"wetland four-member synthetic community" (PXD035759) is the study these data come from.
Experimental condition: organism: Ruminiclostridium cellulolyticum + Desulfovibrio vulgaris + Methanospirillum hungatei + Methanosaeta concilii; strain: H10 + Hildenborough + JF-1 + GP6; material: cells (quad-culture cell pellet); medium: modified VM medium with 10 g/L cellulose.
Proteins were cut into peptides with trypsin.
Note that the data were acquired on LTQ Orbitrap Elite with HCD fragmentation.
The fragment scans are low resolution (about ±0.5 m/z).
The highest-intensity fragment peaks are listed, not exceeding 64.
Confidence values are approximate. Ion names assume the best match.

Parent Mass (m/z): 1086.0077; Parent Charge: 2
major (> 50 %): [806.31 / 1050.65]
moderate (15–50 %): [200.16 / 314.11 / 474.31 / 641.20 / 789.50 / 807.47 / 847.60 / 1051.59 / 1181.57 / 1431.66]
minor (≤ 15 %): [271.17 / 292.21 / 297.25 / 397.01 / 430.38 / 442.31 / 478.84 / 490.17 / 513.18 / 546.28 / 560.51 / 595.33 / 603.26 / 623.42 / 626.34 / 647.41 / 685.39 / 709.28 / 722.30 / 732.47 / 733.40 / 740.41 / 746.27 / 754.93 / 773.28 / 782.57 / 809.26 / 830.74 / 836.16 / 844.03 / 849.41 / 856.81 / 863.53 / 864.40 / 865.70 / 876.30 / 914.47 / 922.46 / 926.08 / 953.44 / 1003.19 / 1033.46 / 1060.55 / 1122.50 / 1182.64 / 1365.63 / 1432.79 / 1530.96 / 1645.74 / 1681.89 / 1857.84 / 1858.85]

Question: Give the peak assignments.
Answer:
546.28  y5
709.28  y6
806.31  y7
953.44  y8
1181.57  y10
1431.66  y12
1645.74  y14
1857.84  y16
200.16  b2
314.11  b3
641.20  b6
740.41  b7
1365.63  b12
1033.46  y9-NH3
297.25  b3-NH3
623.42  b6-H2O
722.30  b7-H2O
1050.65  y9 or y18++
807.47  y7 isotope
1182.64  y10 isotope
1432.79  y12 isotope

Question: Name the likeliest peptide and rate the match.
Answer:
  AKNPDDVSYMPFPYNIDGK	99%

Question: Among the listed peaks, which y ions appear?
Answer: y5, y6, y7, y8, y10, y12, y14 and y16.

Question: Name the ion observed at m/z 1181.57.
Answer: m/z 1181.57 = y10; the last 10 residues (MPFPYNIDGK), charge 1+.